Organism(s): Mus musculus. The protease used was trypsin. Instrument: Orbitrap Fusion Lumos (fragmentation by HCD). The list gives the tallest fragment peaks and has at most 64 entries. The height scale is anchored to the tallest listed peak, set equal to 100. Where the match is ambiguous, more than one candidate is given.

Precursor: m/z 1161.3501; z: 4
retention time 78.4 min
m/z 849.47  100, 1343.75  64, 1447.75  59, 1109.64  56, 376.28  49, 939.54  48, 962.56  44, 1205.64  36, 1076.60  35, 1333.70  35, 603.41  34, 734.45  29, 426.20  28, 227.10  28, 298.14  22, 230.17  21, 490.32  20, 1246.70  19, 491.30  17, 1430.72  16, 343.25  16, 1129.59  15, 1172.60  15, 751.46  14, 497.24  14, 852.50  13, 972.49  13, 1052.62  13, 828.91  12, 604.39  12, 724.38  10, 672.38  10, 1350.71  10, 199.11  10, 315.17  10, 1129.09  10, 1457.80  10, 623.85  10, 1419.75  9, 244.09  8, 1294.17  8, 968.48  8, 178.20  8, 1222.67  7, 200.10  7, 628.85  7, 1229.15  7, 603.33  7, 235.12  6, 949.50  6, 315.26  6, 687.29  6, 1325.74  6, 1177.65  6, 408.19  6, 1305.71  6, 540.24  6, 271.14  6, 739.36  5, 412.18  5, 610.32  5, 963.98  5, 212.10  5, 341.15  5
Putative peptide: [TMT6plex]-IFLMDLNEQNPEAQALEISGGLDQESLNPHGISTFIDK[TMT6plex]
Estimated probability: 99%
Modified residues: a TMT 6/10/11-plex tag on the N-terminus and a TMT 6/10/11-plex tag on K38; Formula: C199[13C]8H327N49[15N]2O67S; Theoretical neutral mass: 4641.3678 Da; Precursor error: +0.7 ppm; Explained intensity: 90%; Bond coverage: 24 of 37; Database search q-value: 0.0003; Source protein: Serum paraoxonase/lactonase 3 (Pon3, Q62087); Species: Mus musculus; Observed mass: 4641.371 Da; Order not shown by the fragments: P11-E17, G20-L27
What each peak is: internal PE-CO (199.11) | internal AQ (200.10) | internal NP (212.10) | internal PE (227.10) | intact tag (230.17) | internal PH (235.12) | internal NE (244.09) | internal AQA (271.14) | internal PEA (298.14) | internal SLN (315.17) | a_1 (315.26) | internal NPE (341.15) | b_1 (343.25) | y_1 (376.28) | internal NPEA (412.18) | internal PEAQ (426.20) | b_2 (490.32) | y_2 (491.30) | internal PEAQA (497.24) | b_3 (603.41) | y_3 (604.39) | internal PEAQAL (610.32) | y_9(2+) (623.85) | y_10(2+) (672.38) | b_4 (734.45) | y_4 (751.46) | b_5 (849.47) | y_5 (852.50) | y_6 (939.54) | y_15-NH3(2+) (949.50) | b_6 (962.56) | y_7 (1052.62) | b_7 (1076.60) | y_8 (1109.64) | y_19(2+) (1129.09) | y_19(2+)+i (1129.59) | y_20(2+) (1172.60) | a_8 (1177.65) | b_8 (1205.64) | y_21(2+) (1229.15) | y_9 (1246.70) | a_9 (1305.71) | y_10-H2O (1325.74) | b_9 (1333.70) | y_10 (1343.75) | a_10 (1419.75) | b_10-NH3 (1430.72) | b_10 (1447.75) | y_11 (1457.80)